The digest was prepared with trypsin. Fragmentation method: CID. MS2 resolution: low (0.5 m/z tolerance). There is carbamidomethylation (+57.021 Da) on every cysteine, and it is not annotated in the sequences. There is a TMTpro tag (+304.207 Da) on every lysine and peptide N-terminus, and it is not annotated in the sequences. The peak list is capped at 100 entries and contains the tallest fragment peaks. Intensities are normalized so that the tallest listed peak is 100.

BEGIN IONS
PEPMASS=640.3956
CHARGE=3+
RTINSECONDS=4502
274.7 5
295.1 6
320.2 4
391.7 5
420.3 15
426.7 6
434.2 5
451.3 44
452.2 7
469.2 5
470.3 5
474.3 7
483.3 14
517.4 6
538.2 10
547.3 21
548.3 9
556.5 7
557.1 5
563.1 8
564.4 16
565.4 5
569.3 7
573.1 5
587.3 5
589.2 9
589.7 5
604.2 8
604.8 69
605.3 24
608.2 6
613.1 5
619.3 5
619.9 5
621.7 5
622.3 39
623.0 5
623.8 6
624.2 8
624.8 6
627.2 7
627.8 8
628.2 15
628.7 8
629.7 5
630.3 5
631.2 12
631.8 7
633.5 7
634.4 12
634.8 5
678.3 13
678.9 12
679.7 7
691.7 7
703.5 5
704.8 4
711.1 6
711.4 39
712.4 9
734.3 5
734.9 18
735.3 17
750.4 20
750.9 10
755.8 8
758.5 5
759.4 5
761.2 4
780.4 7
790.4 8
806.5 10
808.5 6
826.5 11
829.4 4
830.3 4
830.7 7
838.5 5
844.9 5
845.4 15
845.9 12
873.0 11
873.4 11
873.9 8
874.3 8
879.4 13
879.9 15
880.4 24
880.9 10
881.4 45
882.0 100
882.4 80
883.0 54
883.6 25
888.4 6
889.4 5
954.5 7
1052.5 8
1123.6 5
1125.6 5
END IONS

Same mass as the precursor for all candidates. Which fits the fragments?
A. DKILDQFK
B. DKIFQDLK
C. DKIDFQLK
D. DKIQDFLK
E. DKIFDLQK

DKIQDFLK, listed as D. How many b and y ions match? 7 for A, 11 for B, 9 for C, 13 for D and 8 for E.

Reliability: 99%
Assignments: 420.3 [b1+], 451.3 [y1+], 452.2 [y1+ M+1], 483.3 [b3++], 547.3 [b4++ or y2-NH3+], 564.4 [y2+], 565.4 [y2+ M+1], 604.8 [b5++], 634.4 [prec-H2O+++], 678.3 [b6++], 711.4 [y3+], 712.4 [y3+ M+1], 734.9 [b7++], 750.4 [y7++], 826.5 [y4+], 954.5 [y5+]